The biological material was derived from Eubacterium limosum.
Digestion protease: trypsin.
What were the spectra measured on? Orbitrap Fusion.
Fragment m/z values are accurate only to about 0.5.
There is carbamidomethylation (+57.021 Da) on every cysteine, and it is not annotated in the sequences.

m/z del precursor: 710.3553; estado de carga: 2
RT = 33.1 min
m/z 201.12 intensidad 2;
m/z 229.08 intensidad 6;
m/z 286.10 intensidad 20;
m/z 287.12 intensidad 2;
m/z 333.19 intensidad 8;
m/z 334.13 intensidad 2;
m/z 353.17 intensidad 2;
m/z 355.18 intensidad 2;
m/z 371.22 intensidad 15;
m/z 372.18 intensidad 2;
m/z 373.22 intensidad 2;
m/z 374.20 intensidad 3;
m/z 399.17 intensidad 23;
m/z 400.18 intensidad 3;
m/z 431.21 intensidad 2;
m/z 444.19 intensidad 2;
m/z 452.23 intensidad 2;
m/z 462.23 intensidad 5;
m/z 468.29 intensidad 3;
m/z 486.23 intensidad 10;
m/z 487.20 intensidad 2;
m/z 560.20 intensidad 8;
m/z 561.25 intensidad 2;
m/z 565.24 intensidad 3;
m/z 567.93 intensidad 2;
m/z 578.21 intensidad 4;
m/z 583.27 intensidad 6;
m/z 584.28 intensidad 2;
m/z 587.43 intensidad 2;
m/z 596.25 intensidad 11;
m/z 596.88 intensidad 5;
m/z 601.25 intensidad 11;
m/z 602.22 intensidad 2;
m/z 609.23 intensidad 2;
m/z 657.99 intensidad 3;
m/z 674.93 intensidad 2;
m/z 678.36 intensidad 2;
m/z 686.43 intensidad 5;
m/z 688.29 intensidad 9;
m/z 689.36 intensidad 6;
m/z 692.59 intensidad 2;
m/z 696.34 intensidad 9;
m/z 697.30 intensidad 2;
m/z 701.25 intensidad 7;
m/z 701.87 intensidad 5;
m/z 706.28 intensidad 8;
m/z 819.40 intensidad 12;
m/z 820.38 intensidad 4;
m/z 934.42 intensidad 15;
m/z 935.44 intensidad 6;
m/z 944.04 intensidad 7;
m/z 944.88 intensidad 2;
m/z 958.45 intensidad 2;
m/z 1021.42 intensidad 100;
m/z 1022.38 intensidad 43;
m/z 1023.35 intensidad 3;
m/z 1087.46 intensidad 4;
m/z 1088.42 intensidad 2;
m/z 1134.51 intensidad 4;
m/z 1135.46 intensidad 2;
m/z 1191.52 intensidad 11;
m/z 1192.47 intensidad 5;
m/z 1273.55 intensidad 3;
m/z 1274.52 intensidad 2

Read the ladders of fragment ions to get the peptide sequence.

At charge 2+, a precursor m/z of 710.3553 gives a neutral mass of 1418.696 Da.

In the y series, reading runs from the C-terminus and begins at water plus a proton (19.018):
y 333.19: +314.17 = perhaps K/Q + W (order unknown)
y 462.23: +129.04 = E
y 609.23: +147.00 = F
y 706.28: +97.05 = P
y 819.40: +113.12 = L/I
y 934.42: +115.02 = D
y 1021.42: +87.00 = S
y 1134.51: +113.09 = L/I
y 1191.52: +57.01 = G
Beyond the last y ion, up to the whole peptide (MH+): 228.18 = perhaps D + L/I, or E + V, or M + P, or N + N (order unknown)

The b-ion series, read from the N-terminus, with a start of 1.007 (one proton):
b2 229.08: +228.07 = perhaps D + L/I, or E + V, or M + P, or N + N (order unknown)
b3 286.10: +57.02 = G
b4 399.17: +113.07 = L/I
b5 486.23: +87.06 = S
b6 601.25: +115.02 = D
b 958.45: +357.20 = an unresolved gap
b 1087.46: +129.01 = E
b 1273.55: +186.09 = perhaps W, or A + D, or E + G, or S + V (order unknown)
Mass difference, last b ion to MH+ minus H2O: 128.14 = K/Q

What the steps support is [228.07 Da]GLSDLPFE[186.09 Da](K/Q); they leave the rest open. Each L may be isoleucine.

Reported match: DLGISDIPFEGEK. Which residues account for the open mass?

DL accounts for the 228.07 gap (calc. 228.111).
GE accounts for the 186.09 gap (calc. 186.064).
Whole peptide: calculated 1418.693 Da, measured 1418.696.

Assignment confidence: firm
Fragment matches:
m/z 333.19: y3
m/z 462.23: y4
m/z 609.23: y5
m/z 706.28: y6
m/z 819.40: y7
m/z 934.42: y8
m/z 1021.42: y9
m/z 1134.51: y10
m/z 1191.52: y11
m/z 596.25: y11(2+)
m/z 229.08: b2
m/z 286.10: b3
m/z 399.17: b4
m/z 486.23: b5
m/z 601.25: b6
m/z 958.45: b9
m/z 1087.46: b10
m/z 1273.55: b12
m/z 688.29: y6-H2O
m/z 468.29: b5-H2O
m/z 583.27: b6-H2O
m/z 696.34: b7-H2O
m/z 201.12: a2
m/z 371.22: a4
m/z 686.43: a7
m/z 701.25: p-H2O(2+)
m/z 400.18: b4+i
m/z 487.20: b5+i
m/z 584.28: b6-H2O+i
m/z 602.22: b6+i
m/z 820.38: y7+i
m/z 935.44: y8+i
m/z 1022.38: y9+i
m/z 1088.42: b10+i
m/z 1135.46: y10+i
m/z 1192.47: y11+i
m/z 1274.52: b12+i